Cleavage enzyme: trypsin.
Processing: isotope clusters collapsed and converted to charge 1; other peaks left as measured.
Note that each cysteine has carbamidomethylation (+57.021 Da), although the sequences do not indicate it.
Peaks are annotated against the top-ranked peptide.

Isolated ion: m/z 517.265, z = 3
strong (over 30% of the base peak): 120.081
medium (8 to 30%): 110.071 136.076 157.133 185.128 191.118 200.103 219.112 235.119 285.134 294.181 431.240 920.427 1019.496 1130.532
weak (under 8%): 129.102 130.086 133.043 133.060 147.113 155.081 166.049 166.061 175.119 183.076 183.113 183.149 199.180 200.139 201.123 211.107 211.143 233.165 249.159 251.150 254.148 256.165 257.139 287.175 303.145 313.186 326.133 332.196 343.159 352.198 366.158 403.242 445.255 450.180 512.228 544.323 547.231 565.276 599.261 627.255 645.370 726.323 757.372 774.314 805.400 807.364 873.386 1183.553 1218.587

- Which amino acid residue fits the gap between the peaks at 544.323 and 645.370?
  For a gap of 101.047, the match is threonine (T), with residue mass 101.048.

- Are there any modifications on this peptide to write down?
  Nope.

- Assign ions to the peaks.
  147.113 y(1)+ +K; 294.181 y(2)+ +F; 431.240 y(3)+ +H; 544.323 y(4)+ +I; 645.370 y(5)+ +T; 805.400 y(6)+ +C; 920.427 y(7)+ +D; 1019.496 y(8)+ +V; 1218.587 y(10)+ +AQ; 219.112 b(2)+ +FA; 332.196 b(3)+ +I; 129.102 y(1)-H2O+; 130.086 y(1)-NH3+; 1130.532 y(9)-NH3+; 565.276 y(9)-H2O++; 191.118 a(2)+; 157.133 internal AI-CO; 185.128 internal AI; 200.103 internal AQ; 251.150 internal IH; 256.165 internal AIA; 257.139 internal HF-CO; 285.134 internal HF; 313.186 internal IAQ; 343.159 internal QVD; 352.198 internal TIH; 512.228 internal CTIH; 110.071 imm(H); 120.081 imm(F); 133.043 imm(C(cam))

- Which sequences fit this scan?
  FAIAQVDCTIHFK
Estimated confidence: 0.99
Alternative assignments: nothing close

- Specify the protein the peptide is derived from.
  Thioredoxin domain-containing protein 5 homolog (LOC118269527, A0A9R0EKH7, Spodoptera frugiperda), residues 75 to 87; number of other genes with the same peptide: 1.

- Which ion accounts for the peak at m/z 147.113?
  m/z 147.113 is assigned as y(1)+, that is, the last residue (K), charge 1+.

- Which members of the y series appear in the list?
  y1, y2, y3, y4, y5, y6, y7, y8 and y10.

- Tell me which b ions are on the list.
  b2 and b3.